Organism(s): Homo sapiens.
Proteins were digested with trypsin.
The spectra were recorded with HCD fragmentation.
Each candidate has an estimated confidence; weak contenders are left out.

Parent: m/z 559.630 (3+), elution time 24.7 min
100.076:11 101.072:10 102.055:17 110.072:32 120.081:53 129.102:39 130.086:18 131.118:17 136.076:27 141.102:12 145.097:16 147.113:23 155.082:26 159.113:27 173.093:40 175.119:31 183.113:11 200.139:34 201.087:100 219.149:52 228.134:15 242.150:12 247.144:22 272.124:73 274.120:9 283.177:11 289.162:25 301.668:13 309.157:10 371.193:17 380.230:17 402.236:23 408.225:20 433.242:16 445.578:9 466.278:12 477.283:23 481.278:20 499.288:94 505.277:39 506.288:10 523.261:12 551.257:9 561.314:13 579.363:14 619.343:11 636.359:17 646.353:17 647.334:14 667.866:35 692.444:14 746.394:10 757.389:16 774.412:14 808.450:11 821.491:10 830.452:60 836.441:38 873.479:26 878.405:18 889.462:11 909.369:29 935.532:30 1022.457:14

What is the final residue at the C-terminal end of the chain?
That is lysine (K).

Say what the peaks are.
147.113: y1 | 402.236: y4 | 499.288: y5 | 830.452: y8 | 619.343: y13^2 | 667.866: y14^2 | 201.087: b2 | 272.124: b3 | 129.102: y1-18 | 130.086: y1-17 | 481.278: y5-18 | 173.093: a2 | 309.157: internal PGPG | 408.225: internal PGPGV | 505.277: internal PPGPGV | 102.055: Imm-E | 110.072: Imm-H

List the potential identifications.
AEAAPPGPGVPPHPPGTK (firm, 99%)

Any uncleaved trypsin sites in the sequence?
None were missed.

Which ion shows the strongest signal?
m/z 201.087: b2, the first 2 residues (AE), charge 1+.

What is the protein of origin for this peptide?
Microtubule organization protein AKNA (AKNA, Q7Z591), residues 861 to 878.